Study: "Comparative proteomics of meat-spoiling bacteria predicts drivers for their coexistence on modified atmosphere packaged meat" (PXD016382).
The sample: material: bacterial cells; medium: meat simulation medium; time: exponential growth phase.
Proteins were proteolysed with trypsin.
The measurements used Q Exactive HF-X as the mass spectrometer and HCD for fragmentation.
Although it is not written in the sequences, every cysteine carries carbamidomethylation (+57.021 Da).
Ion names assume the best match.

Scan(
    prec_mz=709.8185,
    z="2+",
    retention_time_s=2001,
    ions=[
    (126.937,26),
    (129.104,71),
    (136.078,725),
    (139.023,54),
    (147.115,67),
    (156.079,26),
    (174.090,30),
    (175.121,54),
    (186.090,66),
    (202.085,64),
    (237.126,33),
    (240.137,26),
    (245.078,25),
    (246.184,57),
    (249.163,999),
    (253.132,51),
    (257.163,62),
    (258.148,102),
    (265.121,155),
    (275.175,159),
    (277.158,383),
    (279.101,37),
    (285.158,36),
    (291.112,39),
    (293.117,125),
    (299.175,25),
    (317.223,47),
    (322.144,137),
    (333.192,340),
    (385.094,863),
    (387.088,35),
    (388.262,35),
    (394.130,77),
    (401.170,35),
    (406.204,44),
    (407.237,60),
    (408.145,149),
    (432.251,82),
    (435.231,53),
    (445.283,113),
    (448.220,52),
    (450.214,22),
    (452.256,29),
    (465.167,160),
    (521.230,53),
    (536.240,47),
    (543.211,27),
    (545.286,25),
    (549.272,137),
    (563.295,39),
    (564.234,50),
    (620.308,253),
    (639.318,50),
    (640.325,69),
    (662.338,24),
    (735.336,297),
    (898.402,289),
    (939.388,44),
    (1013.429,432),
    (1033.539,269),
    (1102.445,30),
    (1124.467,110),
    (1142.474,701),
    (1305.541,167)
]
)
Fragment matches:
  175.121 y(1) +R
  333.192 y(3) +GT
  448.220 y(4) +D
  549.272 y(5) +T
  620.308 y(6) +A
  735.336 y(7) +D
  898.402 y(8) +Y
  1013.429 y(9) +D
  1142.474 y(10) +E
  1305.541 y(11) +Y
  277.158 b(2) +IY
  406.204 b(3) +E
  521.230 b(4) +D
  1124.467 y(10)-18
  249.163 a(2)
  245.078 internal-ED
  265.121 internal-YE-28
  279.101 internal-DY
  293.117 internal-YE
  394.130 internal-DYD
  408.145 internal-YED
  465.167 internal-DYDA
  136.078 Y immonium
Likeliest peptide: IYEDYDATDGTR
Confidence: secure, 99%
Mods: none
Calculated mass: 1417.5998 Da
Error: +16.0 ppm
Explained intensity: 64%
Protein match: DUF488 family protein (RAK27_06525, A0AAW9JS10)
Location: 7-18
Taxon: Carnobacterium maltaromaticum
Neutral mass: 1417.622 Da